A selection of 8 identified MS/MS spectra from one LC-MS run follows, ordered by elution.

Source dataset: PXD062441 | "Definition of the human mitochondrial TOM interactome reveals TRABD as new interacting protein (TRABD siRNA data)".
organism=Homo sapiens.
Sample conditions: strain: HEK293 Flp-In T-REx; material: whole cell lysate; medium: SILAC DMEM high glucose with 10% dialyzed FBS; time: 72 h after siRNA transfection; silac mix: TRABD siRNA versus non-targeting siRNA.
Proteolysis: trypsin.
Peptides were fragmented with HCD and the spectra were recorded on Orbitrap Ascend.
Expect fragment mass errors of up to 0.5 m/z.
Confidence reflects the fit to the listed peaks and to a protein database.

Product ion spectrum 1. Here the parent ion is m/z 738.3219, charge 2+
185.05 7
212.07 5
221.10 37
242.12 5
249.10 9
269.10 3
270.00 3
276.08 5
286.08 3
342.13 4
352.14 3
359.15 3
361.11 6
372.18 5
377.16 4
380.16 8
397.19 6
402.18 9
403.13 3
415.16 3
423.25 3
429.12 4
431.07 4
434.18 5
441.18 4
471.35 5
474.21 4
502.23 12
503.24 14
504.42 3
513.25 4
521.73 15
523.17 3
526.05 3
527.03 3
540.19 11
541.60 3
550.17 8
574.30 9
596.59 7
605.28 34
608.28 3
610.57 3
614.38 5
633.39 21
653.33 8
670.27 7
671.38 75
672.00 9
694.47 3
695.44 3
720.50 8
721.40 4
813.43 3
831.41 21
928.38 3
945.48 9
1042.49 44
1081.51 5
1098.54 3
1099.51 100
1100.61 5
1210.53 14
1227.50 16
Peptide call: TFQGPNC[+57.0215]PATC[+57.0215]GR[+10.0083] (confidence 0.99)
Theoretical neutral mass: 1474.6321 Da; Matched intensity: 71%; Backbone bonds with an ion: 11 of 12; Protein: Angio-associated migratory cell protein (AAMP, Q13685)
Labelled peaks: y1 = 185.05; y2 = 242.12; y3 = 402.18; y4 = 503.24; y5 = 574.30; y6 = 671.38; y7 = 831.41; y8 = 945.48; y9 = 1042.49; y9(2+) = 521.73; y10 = 1099.51; y11 = 1227.50; y11(2+) = 614.38; b2 = 249.10; b3 = 377.16; b4 = 434.18; y6-18 = 653.33; y7-18 = 813.43; y8-17 = 928.38; y10-18 = 1081.51; y11-17 = 1210.53; y11-18(2+) = 605.28; b3-18 = 359.15; b5-18 = 513.25; a2 = 221.10; y3+i = 403.13; y4+i = 504.42; y10+i = 1100.61

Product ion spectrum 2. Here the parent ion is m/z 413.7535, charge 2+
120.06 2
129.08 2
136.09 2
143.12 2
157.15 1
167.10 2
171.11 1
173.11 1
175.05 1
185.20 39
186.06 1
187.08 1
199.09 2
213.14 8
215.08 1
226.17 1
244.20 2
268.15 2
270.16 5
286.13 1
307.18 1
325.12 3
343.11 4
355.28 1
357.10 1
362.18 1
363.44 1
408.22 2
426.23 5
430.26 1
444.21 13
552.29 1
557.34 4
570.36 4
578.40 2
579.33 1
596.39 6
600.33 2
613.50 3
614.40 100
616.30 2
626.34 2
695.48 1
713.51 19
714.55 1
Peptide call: LVGLTGTR[+10.0083] (confidence 0.99)
Theoretical neutral mass: 825.4948 Da; Matched intensity: 81%; Backbone bonds with an ion: 5 of 7; Protein: Protein SCO1 homolog, mitochondrial (SCO1, O75880)
Labelled peaks: y3 = 343.11; y4 = 444.21; y5 = 557.34; y6 = 614.40; y7 = 713.51; b2 = 213.14; b3 = 270.16; y1-18 = 167.10; y3-18 = 325.12; y4-18 = 426.23; y6-18 = 596.39; a2 or y1 = 185.20; y7+i = 714.55

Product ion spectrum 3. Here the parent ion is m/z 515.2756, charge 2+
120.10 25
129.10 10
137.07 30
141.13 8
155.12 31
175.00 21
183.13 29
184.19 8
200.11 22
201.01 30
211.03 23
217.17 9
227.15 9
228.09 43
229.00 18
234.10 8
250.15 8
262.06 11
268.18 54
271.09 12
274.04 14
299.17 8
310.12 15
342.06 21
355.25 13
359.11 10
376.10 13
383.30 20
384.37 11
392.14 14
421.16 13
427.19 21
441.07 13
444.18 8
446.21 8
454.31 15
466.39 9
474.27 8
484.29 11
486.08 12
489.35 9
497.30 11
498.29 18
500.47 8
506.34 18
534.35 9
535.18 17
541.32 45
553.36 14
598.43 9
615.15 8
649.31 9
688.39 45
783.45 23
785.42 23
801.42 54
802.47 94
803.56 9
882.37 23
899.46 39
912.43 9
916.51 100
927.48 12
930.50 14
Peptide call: INNFSADIK[+8.0142] (confidence 0.99)
Theoretical neutral mass: 1028.5382 Da; Matched intensity: 52%; Backbone bonds with an ion: 8 of 8; Protein: Plastin-3 (PLS3, P13797)
Labelled peaks: y1 = 155.12; y2 = 268.18; y3 = 383.30; y4 = 454.31; y5 = 541.32; y6 = 688.39; y7 = 802.47; y8 = 916.51; b2 = 228.09; b3 = 342.06; b4 = 489.35; y1-18 = 137.07; y7-17 = 785.42; y8-17 = 899.46; b2-17 = 211.03; a2 = 200.11; p-18(2+) = 506.34; imm. F = 120.10; y7+i = 803.56

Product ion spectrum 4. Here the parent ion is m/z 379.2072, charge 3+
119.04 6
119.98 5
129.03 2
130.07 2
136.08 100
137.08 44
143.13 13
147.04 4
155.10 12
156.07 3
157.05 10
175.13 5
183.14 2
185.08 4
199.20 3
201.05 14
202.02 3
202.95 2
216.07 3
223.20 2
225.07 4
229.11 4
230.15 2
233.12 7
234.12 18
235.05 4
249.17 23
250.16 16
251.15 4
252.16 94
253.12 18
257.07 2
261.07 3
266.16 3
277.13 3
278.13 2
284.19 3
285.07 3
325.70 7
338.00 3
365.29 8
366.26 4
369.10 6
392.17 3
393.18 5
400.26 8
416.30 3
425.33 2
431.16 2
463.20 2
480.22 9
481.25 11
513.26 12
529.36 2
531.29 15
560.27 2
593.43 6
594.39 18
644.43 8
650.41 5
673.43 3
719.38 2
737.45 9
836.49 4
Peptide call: GLDISHISQR[+10.0083] (confidence 0.85)
Theoretical neutral mass: 1134.6021 Da; Matched intensity: 14%; Backbone bonds with an ion: 6 of 9; Protein: Nuclear pore complex protein Nup93 (NUP93, Q8N1F7)
Labelled peaks: y1 = 185.08; y2(2+) = 157.05; y3 = 400.26; y3(2+) = 201.05; y4 = 513.26; y5 = 650.41; y5(2+) = 325.70; y6 = 737.45; a2 = 143.13

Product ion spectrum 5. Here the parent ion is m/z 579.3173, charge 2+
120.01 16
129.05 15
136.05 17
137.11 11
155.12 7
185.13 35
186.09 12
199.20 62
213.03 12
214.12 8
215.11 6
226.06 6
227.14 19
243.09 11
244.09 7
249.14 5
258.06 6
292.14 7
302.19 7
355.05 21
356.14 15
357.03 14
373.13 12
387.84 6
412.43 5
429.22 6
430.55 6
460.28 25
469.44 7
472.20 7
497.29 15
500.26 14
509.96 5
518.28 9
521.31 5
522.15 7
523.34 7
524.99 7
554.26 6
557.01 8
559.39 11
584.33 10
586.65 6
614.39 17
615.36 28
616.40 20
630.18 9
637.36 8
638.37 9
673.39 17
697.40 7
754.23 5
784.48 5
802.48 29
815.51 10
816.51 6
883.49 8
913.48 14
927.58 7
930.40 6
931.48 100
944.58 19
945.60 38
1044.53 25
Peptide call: LLEENVSAFK[+8.0142] (confidence 0.99)
Theoretical neutral mass: 1156.6219 Da; Matched intensity: 39%; Backbone bonds with an ion: 9 of 9; Protein: Structural maintenance of chromosomes protein 4 (SMC4, Q9NTJ3)
Labelled peaks: y1 = 155.12; y2 = 302.19; y3 = 373.13; y4 = 460.28; y5 = 559.39; y6 = 673.39; y7 = 802.48; y8 = 931.48; y9 = 1044.53; b2 = 227.14; y7-18 = 784.48; y8-18 = 913.48; a2 = 199.20; imm. F = 120.01

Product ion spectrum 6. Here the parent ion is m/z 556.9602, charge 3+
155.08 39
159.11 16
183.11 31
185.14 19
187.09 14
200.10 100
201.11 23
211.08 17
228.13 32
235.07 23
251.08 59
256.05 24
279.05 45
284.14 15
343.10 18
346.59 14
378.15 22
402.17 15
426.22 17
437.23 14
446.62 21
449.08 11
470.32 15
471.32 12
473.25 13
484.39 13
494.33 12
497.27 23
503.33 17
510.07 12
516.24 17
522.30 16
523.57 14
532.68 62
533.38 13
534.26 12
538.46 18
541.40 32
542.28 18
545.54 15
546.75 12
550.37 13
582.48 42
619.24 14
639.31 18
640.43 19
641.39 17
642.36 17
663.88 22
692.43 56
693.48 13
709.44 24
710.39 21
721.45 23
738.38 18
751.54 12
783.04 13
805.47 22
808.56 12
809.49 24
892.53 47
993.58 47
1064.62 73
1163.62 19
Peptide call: NLDYVATSIHEAVTK[+8.0142] (confidence 0.99)
Theoretical neutral mass: 1667.8610 Da; Matched intensity: 46%; Backbone bonds with an ion: 11 of 14; Protein: Aspartate aminotransferase, cytoplasmic (GOT1, P17174)
Labelled peaks: y1 = 155.08; y2 = 256.05; y4 = 426.22; y6 = 692.43; y7 = 805.47; y8 = 892.53; y9 = 993.58; y9(2+) = 497.27; y10 = 1064.62; y10(2+) = 532.68; y11 = 1163.62; y11(2+) = 582.48; y12(2+) = 663.88; y13(2+) = 721.45; b2 = 228.13; b3 = 343.10; b2-17 = 211.08; a2 = 200.10; y6+i = 693.48

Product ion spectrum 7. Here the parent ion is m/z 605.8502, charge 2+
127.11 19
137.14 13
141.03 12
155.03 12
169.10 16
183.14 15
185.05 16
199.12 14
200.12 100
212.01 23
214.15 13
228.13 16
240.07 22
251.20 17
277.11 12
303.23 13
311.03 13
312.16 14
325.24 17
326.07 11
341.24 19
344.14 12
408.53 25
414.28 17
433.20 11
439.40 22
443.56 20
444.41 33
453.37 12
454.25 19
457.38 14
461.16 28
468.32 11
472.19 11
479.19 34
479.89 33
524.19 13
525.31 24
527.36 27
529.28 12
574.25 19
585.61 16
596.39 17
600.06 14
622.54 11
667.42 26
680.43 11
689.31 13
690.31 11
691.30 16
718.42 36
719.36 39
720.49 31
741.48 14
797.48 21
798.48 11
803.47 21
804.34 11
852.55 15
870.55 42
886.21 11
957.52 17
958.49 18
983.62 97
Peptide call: NILETLLQMK[+8.0142] (confidence 0.99)
Theoretical neutral mass: 1209.6882 Da; Matched intensity: 33%; Backbone bonds with an ion: 6 of 9; Protein: Small ribosomal subunit protein mS35 (MRPS35, P82673)
Labelled peaks: y1 = 155.03; y3 = 414.28; y4 = 527.36; y6 = 741.48; y7 = 870.55; y8 = 983.62; b2 = 228.13; b3 = 341.24; b7 = 797.48; y1-18 = 137.14; y7-18 = 852.55; b4-17 = 453.37; b6-17 = 667.42; a2 = 200.12; b7+i = 798.48

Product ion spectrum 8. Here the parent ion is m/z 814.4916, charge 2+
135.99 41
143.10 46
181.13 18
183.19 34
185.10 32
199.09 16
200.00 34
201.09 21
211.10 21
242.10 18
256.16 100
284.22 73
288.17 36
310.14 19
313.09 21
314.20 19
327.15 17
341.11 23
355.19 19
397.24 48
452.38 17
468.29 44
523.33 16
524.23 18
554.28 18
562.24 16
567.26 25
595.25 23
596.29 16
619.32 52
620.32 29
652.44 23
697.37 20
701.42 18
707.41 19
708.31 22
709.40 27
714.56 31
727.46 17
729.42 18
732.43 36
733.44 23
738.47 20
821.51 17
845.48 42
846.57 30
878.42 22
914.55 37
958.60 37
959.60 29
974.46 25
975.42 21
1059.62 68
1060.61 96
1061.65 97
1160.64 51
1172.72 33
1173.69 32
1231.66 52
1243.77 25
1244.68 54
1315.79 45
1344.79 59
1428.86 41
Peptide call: [+57.0215]-LLLAVFVTPLTDLR (confidence 0.85)
Theoretical neutral mass: 1626.9709 Da; Matched intensity: 35%; Backbone bonds with an ion: 7 of 13; Protein: DNA mismatch repair protein Msh2 (MSH2, P43246)
Labelled peaks: y2 = 288.17; y8 = 914.55; y9 = 1061.65; y10 = 1160.64; y11 = 1231.66; y12 = 1344.79; y13(2+) = 729.42; b2 = 284.22; b3 = 397.24; b4 = 468.29; b5 = 567.26; a1 = 143.10; a2 = 256.16; y6-17 or b6-17 = 697.37; b6 or y6 = 714.56